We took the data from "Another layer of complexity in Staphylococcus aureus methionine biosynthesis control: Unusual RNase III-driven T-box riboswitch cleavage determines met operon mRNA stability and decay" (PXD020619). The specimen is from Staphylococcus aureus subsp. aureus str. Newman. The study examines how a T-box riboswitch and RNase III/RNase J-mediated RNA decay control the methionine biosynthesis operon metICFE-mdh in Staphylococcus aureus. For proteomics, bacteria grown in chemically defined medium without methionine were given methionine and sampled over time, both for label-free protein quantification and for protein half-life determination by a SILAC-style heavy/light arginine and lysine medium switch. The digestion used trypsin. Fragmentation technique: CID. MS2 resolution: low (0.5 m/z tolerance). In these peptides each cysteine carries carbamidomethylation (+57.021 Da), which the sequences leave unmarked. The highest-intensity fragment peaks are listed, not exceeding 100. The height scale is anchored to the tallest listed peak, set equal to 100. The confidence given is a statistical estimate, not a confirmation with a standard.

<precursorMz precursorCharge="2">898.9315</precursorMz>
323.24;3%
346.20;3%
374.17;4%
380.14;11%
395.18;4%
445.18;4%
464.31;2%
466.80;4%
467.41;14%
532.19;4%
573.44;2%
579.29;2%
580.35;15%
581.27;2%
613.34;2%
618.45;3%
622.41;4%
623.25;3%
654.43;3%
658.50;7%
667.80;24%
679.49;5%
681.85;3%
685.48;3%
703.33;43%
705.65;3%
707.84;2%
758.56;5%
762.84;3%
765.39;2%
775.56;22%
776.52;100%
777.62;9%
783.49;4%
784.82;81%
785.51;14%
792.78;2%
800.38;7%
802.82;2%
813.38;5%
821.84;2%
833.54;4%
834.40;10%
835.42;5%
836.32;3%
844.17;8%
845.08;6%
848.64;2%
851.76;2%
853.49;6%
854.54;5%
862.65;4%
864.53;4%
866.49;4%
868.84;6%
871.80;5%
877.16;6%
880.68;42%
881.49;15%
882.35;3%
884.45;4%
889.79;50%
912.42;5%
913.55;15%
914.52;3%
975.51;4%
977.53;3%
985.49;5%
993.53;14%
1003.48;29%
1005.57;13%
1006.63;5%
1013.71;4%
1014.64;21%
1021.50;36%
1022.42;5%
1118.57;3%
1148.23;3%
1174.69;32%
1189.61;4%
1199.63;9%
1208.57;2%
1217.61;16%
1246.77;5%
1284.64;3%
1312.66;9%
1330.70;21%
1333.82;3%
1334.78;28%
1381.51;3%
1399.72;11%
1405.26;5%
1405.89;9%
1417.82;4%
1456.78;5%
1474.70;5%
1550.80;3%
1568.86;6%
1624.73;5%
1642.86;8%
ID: EVYACCTHPVLSGPAK(+8)
Certainty: confident
Modifications: a heavy SILAC label on K16; Chemical formula: C71[13C]6H121N19[15N]2O24S2; Theoretical neutral mass: 1795.8477 Da; Precursor error: +0.4 ppm; Share of listed intensity explained: 70%; Cleavages seen: 14 of 15; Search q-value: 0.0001; Protein: Ribose-phosphate pyrophosphokinase (prs, P65236); Location: 251-266; Taxon: Staphylococcus aureus; Residues whose order the peaks leave open: P14-A15
Marked peaks: y3 (323.24); b3-H2O (374.17); y4 or y8-H2O++ (380.14); b4-H2O (445.18); y5 (467.41); y6 (580.35); y6 M+1 (581.27); y12++ (667.80); y7 (679.49); y13++ (703.33); y8-H2O (758.56); b6-H2O (765.39); y8 (776.52); y8 M+1 (777.62); b6 (783.49); y14++ (784.82); y15++ (834.40); b7-H2O (866.49); b7 (884.45); prec-H2O++ (889.79); y9 (913.55); y9 M+1 (914.52); a8 (993.53); b8-H2O (1003.48); y10 (1014.64); b8 (1021.50); b8 M+1 (1022.42); b9 (1118.57); y11 (1174.69); a10 (1189.61); b10-H2O (1199.63); b10 (1217.61); b11-H2O (1312.66); b11 (1330.70); y12 (1334.78); b12-H2O (1399.72); y13 (1405.89); b12 (1417.82); b13-H2O (1456.78); b13 (1474.70); y14-H2O (1550.80); y14 (1568.86); b15-H2O (1624.73); b15 (1642.86)